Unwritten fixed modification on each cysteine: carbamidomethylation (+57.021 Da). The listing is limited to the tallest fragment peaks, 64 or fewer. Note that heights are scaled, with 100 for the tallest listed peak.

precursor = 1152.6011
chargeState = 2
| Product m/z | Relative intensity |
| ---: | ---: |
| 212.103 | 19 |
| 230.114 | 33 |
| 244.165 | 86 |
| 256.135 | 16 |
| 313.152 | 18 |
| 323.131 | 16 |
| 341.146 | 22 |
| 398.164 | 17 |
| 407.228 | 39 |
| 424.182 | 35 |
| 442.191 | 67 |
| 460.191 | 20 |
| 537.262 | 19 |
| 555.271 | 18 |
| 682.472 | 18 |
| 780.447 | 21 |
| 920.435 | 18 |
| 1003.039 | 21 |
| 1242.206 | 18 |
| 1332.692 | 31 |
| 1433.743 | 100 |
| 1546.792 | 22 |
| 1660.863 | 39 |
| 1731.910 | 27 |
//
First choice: ETQTLANITYQNFFLLYPK (0.90)
Elemental formula: C109H162N24O31
Precursor mass error: +1.7 ppm
Share of listed intensity explained: 65%
Bonds covered: 6 of 18
Protein match: Protein translocase subunit SecA (secA, B1XL02)
Location: 358-376
Stretches of unproven order: E1-L5, N7-I8, Y10-L16, P18-K19
Annotation:
y2 244.165
y3 407.228
y10 1332.692
y11 1433.743
y13 1660.863
y14 1731.910
b3-H2O 341.146
b4-H2O 442.191
b5-H2O 555.271
internal TQ-H2O 212.103
internal TQ 230.114

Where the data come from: The study covers Synechococcus sp. and Picosynechococcus sp. PCC 7002. Recorded for this sample: strain: PCC 7002; material: cells; medium: A+ medium, 37 °C, continuous light; treatment: biotin-phenol 2.5 mM 30 min then H2O2 10 mM 1 min (APEX2 labelling); extract: streptavidin enrichment of biotinylated proteins, on-bead trypsin digest. The enzyme used for digestion was trypsin. Data were collected on Q Exactive HF-X. Fragments with a clear isotope pattern were recalculated as singly charged ions.